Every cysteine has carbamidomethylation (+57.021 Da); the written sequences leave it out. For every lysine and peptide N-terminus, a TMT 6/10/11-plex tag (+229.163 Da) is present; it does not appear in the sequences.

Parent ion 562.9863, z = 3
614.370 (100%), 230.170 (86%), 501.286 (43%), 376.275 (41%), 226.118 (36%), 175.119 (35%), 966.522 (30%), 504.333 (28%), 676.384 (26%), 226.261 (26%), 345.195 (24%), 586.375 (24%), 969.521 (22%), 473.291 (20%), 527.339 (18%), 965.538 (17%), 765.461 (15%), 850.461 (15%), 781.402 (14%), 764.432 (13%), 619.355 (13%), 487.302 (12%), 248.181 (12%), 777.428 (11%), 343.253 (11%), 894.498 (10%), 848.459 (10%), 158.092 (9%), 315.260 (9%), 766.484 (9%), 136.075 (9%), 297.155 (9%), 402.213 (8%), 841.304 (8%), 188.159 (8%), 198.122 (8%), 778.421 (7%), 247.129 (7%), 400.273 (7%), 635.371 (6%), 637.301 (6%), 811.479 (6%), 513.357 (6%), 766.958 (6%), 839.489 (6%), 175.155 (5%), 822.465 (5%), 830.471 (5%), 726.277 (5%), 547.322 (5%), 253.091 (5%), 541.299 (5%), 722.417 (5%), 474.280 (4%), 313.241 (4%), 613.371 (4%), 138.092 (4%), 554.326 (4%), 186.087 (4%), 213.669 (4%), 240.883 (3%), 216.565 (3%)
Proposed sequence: N[+0.9840]GVLPQATGDQK, secure, 99%
Mods: deamidation on N1 | Theoretical neutral mass: 1685.9354 Da | Backbone bonds with an ion: 10 of 11 | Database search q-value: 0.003 | Protein: Chromodomain-helicase-DNA-binding protein 9 (CHD9, Q3L8U1) | Protein's organism: Homo sapiens | Stretches of unproven order: P5-Q6
Marked peaks:
whole tag: 230.170
int. PQA: 297.155
b1: 345.195
y1: 376.275
b2: 402.213
a3: 473.291
y2-NH3: 487.302
b3: 501.286
y2: 504.333
a4: 586.375
b4: 614.370
y3: 619.355
y4: 676.384
y5: 777.428
b6-NH3: 822.465
b6: 839.489
y6: 848.459

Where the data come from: The sample originates from Homo sapiens. Enzymatic digestion was performed using trypsin. The fragmentation method was HCD, and the measurements were made on Orbitrap Fusion.